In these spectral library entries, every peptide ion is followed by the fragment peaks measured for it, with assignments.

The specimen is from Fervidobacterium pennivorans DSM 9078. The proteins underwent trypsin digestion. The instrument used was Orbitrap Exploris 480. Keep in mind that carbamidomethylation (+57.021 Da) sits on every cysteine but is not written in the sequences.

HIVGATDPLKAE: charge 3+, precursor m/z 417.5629
(120.081; 0.25)
(129.067; 0.04)
(129.102; 1.00)
(130.086; 0.06)
(136.076; 0.20)
(141.102; 0.21)
(147.113; 0.07)
(148.061; 0.08) (y1)
(156.077; 0.13)
(157.133; 0.06)
(158.094; 0.05)
(169.097; 0.05)
(173.129; 0.05)
(175.119; 0.27)
(177.103; 0.10)
(183.149; 0.17)
(185.092; 0.05)
(186.124; 0.06)
(187.144; 0.19)
(199.072; 0.04)
(200.140; 0.07)
(201.124; 0.04)
(205.097; 0.05)
(211.145; 0.13)
(215.140; 0.07)
(217.083; 0.06)
(223.156; 0.45) (a2)
(226.553; 0.46)
(232.141; 0.05)
(242.187; 0.12)
(246.127; 0.05)
(249.159; 0.08)
(251.151; 0.41) (b2)
(267.162; 0.06)
(277.162; 0.05)
(279.168; 0.57) (y5++)
(281.162; 0.12) (b6-H2O++)
(288.203; 0.09)
(302.684; 0.04)
(313.226; 0.05) (internal LKA)
(319.166; 0.09)
(324.676; 0.05)
(332.208; 0.15) (b3-H2O)
(338.680; 0.06)
(339.239; 0.13) (internal PLK)
(341.219; 0.08) (internal IVGA)
(346.974; 0.10)
(347.193; 0.32) (y3)
(350.219; 0.13) (b3)
(365.194; 0.04)
(399.239; 0.07)
(407.241; 0.32) (b4)
(410.276; 0.09) (internal PLKA)
(450.281; 0.08) (a5)
(460.277; 0.19) (y4)
(478.279; 0.33) (b5)
(483.259; 0.08)
(500.283; 0.19)
(557.331; 0.39) (y5)
(561.314; 0.14) (b6-H2O)
(579.329; 0.04) (b6)
(612.366; 0.06)
(651.317; 0.05)
(694.349; 0.06) (b7)
ID confidence: 99%

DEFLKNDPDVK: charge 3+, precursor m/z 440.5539
(120.081; 0.38) (immonium F)
(127.087; 0.08)
(129.102; 1.00) (y1-H2O)
(130.086; 0.13) (y1-NH3)
(136.076; 0.17)
(146.060; 0.03)
(147.113; 0.24) (y1)
(174.055; 0.05)
(175.119; 0.12)
(181.061; 0.16)
(199.071; 0.07)
(201.123; 0.17)
(209.104; 0.04)
(213.087; 0.09)
(217.082; 0.35) (a2)
(226.119; 0.03)
(226.542; 0.04)
(228.171; 0.03) (y2-H2O)
(229.118; 0.08)
(229.634; 0.03) (y4++)
(233.165; 0.10)
(242.186; 0.06)
(244.130; 0.04)
(245.076; 0.16) (b2)
(246.181; 0.28) (y2)
(248.161; 0.06)
(249.161; 0.04)
(299.173; 0.03)
(302.171; 0.05)
(312.155; 0.05) (internal PDV)
(318.148; 0.03)
(321.181; 0.04)
(358.170; 0.05) (internal KND)
(381.201; 0.05)
(383.216; 0.06)
(399.697; 0.03)
(408.217; 0.04) (y7++)
(408.721; 0.04) (y7++ isotope)
(432.209; 0.04)
(458.260; 0.21) (y4)
(466.280; 0.03)
(471.253; 0.04) (internal LKND)
(499.301; 0.04)
(503.307; 0.03)
(521.322; 0.06)
(522.304; 0.09)
(563.297; 0.06)
(570.250; 0.05)
(573.344; 0.03)
(590.350; 0.12)
(592.356; 0.06)
(603.335; 0.04)
(605.324; 0.03)
(618.324; 0.06)
(637.330; 0.29)
(650.363; 0.15)
(672.406; 0.05)
(683.335; 0.03)
(687.331; 0.09) (y6)
(765.424; 0.04)
(779.411; 0.12)
(798.394; 0.03) (y7-NH3)
(815.424; 0.08) (y7)
(830.404; 0.03)
ID confidence: 99%

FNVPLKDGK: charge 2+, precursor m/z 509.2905
(120.081; 0.84) (immonium F)
(129.066; 0.03)
(129.102; 0.38) (y1-H2O)
(130.087; 0.05) (y1-NH3)
(133.043; 0.08)
(136.076; 0.14)
(147.113; 0.11) (y1)
(155.118; 0.03)
(159.092; 0.04)
(171.113; 0.03)
(173.128; 0.16)
(175.118; 0.04)
(183.114; 0.05)
(183.148; 0.03) (internal PL-CO)
(186.124; 0.09) (y2-H2O)
(197.129; 0.03) (internal VP)
(201.123; 0.12)
(204.134; 0.14) (y2)
(211.144; 0.04) (internal PL)
(217.097; 0.14)
(219.150; 0.05)
(226.155; 0.06)
(226.553; 0.11)
(234.124; 0.09) (a2)
(240.134; 0.14)
(244.131; 0.04) (internal KD)
(244.165; 0.51)
(245.093; 0.14) (b2-NH3)
(258.144; 0.05)
(262.119; 1.00) (b2)
(272.070; 0.03)
(316.166; 0.03)
(319.161; 0.09) (y3)
(329.205; 0.07)
(339.241; 0.05) (internal PLK)
(359.192; 0.03)
(361.188; 0.05) (b3)
(416.157; 0.05)
(429.250; 0.03) (y4-H2O)
(436.257; 0.03)
(447.258; 0.11) (y4)
(448.239; 0.05)
(454.266; 0.12) (internal PLKD)
(529.299; 0.05)
(560.340; 0.06) (y5)
(563.261; 0.06)
(572.240; 0.03)
(573.253; 0.03)
(639.384; 0.07) (y6-H2O)
(657.392; 0.78) (y6)
(659.298; 0.12)
(660.314; 0.13)
(663.307; 0.06)
(726.317; 0.03)
(727.328; 0.07)
(756.463; 0.13) (y7)
(815.408; 0.06)
(816.406; 0.09)
(819.404; 0.04)
(870.507; 0.05) (y8)
(881.470; 0.04)
(902.439; 0.07)
(903.439; 0.10)
(906.418; 0.04)
ID confidence: 99%

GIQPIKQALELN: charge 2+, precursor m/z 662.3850
(120.081; 0.36)
(129.066; 0.08)
(129.102; 0.48)
(130.051; 0.06)
(130.065; 0.22)
(130.086; 0.14)
(133.043; 0.09)
(133.048; 0.07)
(133.061; 0.57) (y1)
(136.075; 0.40)
(143.118; 0.41) (a2)
(147.112; 0.26)
(159.092; 0.09)
(169.134; 0.10)
(171.113; 0.20) (b2)
(175.088; 0.07)
(175.119; 0.14)
(181.095; 0.06)
(183.149; 0.14)
(185.164; 0.09)
(195.089; 0.07)
(197.129; 0.32)
(199.181; 0.06)
(211.144; 0.08)
(213.162; 0.06)
(215.139; 0.41)
(218.149; 0.12)
(225.124; 0.08)
(226.119; 0.06)
(226.528; 0.09)
(226.559; 1.00)
(229.118; 0.08) (y2-NH3)
(229.154; 0.07)
(242.150; 0.11)
(243.133; 0.10)
(246.145; 0.22) (y2)
(252.108; 0.08)
(258.091; 0.07)
(299.172; 0.17) (b3)
(339.241; 0.07) (internal PIK)
(415.170; 0.07)
(513.793; 0.06)
(532.270; 0.07)
(538.340; 0.07)
(570.327; 0.11)
(578.234; 0.13)
(644.310; 0.07)
(651.416; 0.13) (internal PIKQAL)
(685.424; 0.09)
(691.317; 0.09)
(692.340; 0.07)
(765.467; 0.08) (b7)
(775.366; 0.08)
(780.464; 0.34)
(820.359; 0.07)
(822.382; 0.06)
(836.515; 0.08)
(889.526; 0.06)
(891.504; 0.10)
(893.539; 0.13)
(1008.568; 0.06) (y9-NH3)
(1025.599; 0.19) (y9)
(1038.525; 0.10)
(1078.621; 0.11) (b10)
ID confidence: 99%